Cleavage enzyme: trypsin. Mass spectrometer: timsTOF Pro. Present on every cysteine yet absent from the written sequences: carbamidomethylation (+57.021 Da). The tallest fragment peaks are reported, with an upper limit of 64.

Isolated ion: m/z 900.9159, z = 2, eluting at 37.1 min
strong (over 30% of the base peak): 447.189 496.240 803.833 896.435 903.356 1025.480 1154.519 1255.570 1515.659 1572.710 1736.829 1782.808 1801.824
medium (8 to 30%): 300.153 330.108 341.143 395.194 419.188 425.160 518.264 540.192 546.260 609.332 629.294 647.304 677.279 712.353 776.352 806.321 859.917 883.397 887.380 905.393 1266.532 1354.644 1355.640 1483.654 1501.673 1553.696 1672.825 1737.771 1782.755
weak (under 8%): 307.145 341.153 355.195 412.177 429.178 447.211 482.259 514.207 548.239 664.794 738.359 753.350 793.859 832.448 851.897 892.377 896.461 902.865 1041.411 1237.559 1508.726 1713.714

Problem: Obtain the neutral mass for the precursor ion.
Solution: 1799.817 Da, which is the difference m/z − 1.00728 multiplied by 2.

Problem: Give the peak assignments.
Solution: 300.153: b3, 395.194: y3, 429.178: b4-H2O, 447.189: b4, 482.259: b5-CH4SO, 496.240: y4, 518.264: a5, 546.260: b5, 609.332: y5, 629.294: b6-H2O, 647.304: b6, 712.353: b7-CH4SO, 738.359: y6, 776.352: b7, 887.380: b8-H2O, 896.435: y8, 905.393: b8, 1025.480: y9, 1154.519: y10, 1237.559: y11-H2O, 1255.570: y11, 1354.644: y12, 1355.640: y12 isotope, 1483.654: y13-H2O, 1501.673: y13, 1553.696: b14, 1572.710: y14

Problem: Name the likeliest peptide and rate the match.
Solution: VEAM[+15.9949]VTEEGTEITM[+15.9949]TK
Probability correct: 99%

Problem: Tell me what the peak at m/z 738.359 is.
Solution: The identity of the m/z 738.359 peak is y6: the last 6 residues (EITMTK), charge 1+.

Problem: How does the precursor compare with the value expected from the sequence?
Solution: The calculated value is m/z 900.9157, and the resulting error is +0.2 ppm.